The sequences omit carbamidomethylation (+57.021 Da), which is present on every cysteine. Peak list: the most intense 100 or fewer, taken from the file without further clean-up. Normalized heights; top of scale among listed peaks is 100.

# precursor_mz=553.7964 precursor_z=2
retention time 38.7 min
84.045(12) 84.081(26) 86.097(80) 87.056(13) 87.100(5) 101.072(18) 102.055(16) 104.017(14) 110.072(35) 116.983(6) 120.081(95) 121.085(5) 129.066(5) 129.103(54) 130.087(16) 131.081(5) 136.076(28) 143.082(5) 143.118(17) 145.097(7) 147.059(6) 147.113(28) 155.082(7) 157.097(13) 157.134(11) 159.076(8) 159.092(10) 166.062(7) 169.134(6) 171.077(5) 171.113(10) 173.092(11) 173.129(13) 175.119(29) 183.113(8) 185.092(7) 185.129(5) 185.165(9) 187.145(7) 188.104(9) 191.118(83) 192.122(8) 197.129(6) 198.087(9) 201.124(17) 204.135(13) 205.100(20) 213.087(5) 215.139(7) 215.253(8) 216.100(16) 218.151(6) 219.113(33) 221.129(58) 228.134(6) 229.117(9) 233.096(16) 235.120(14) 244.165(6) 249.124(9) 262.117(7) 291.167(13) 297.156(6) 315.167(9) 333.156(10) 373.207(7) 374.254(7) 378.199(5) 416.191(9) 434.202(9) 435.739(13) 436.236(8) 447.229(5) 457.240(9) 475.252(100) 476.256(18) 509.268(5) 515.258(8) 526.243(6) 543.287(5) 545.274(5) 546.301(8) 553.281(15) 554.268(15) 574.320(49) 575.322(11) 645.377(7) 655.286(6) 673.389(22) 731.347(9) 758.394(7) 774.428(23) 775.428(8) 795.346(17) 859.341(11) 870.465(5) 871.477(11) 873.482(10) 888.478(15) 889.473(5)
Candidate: AFNTVVPSSGK
Confidence: 99%
Modifications: none
Precursor mass error: +1.3 ppm
Matched intensity: 46%
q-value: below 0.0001
Observed mass: 1105.578 Da
Residues the ladder does not order: A1-F2
Fragment assignments: {"475.252": "y5", "120.081": "imm F", "191.118": "a2", "129.103": "y1-H2O", "574.320": "y6", "219.113": "b2", "147.113": "y1", "84.081": "imm K-NH3", "673.389": "y7", "476.256": "y5 isotope", "130.087": "y1-NH3", "888.478": "y9", "87.056": "imm N", "204.135": "y2", "435.739": "y9-H2O^2", "291.167": "y3", "575.322": "y6 isotope", "333.156": "b3", "315.167": "NTV internal", "416.191": "b4-H2O", "457.240": "y5-H2O", "434.202": "b4", "436.236": "y9-H2O^2 isotope", "515.258": "b5-H2O", "192.122": "a2 isotope", "297.156": "NTV-H2O internal", "509.268": "y10-H2O^2", "870.465": "y9-H2O", "121.085": "imm F isotope", "889.473": "y9 isotope", "378.199": "y4"}

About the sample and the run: The proteins had been digested by trypsin. Setup: Q Exactive HF-X, HCD.